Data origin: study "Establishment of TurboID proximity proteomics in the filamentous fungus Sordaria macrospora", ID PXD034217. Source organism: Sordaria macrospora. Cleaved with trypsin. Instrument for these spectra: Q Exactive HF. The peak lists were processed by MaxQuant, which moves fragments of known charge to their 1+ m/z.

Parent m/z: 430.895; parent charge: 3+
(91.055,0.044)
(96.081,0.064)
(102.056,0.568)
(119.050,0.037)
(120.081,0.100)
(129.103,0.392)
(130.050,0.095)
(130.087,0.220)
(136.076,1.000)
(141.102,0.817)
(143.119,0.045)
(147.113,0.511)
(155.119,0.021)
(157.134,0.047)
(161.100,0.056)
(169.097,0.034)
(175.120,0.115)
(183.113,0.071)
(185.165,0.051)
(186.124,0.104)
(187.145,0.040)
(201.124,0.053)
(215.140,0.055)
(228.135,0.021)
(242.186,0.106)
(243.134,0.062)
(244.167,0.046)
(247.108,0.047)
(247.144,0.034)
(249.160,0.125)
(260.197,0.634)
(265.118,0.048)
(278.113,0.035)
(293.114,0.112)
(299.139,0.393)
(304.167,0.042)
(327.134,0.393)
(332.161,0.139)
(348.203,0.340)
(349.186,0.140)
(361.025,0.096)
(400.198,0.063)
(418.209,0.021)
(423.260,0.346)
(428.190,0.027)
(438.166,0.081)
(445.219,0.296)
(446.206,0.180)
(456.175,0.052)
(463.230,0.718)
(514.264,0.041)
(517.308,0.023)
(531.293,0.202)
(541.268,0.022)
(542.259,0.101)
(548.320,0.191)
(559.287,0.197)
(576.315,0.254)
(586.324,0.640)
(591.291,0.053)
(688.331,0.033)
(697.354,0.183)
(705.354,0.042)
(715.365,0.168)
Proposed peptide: [Carbamidomethyl]-KYNLEYYLK
Est. probability: 0.80
Competing matches: K[Carbamidomethyl]YNLEYYLK (0.10)
The site of the modification is ambiguous.
From protein: Pyruvate carboxylase (SMACR_05967, A0A8S8ZUM7) | Residues: 689-697
Marked peaks for the leading candidate:
y1 147.113
y2 260.197
y3 423.260
y4 586.324
y5 715.365
b1 186.124
b2 349.186
b3 463.230
b4 576.315
b5 705.354
y1-H2O 129.103
y1-NH3 130.087
y2-H2O 242.186
y5-H2O 697.354
b2-NH3 332.161
b3-H2O 445.219
b3-NH3 446.206
b4-NH3 559.287
b5-NH3 688.331
a4 548.320
int(LE-CO) 215.140
int(NL) 228.135
int(LE) 243.134
int(EY-CO) 265.118
int(YN) 278.113
int(EY) 293.114
int(YY-CO) 299.139
int(YY) 327.134
int(EYY-H2O) 438.166
int(EYY) 456.175
imm E 102.056
imm Y 136.076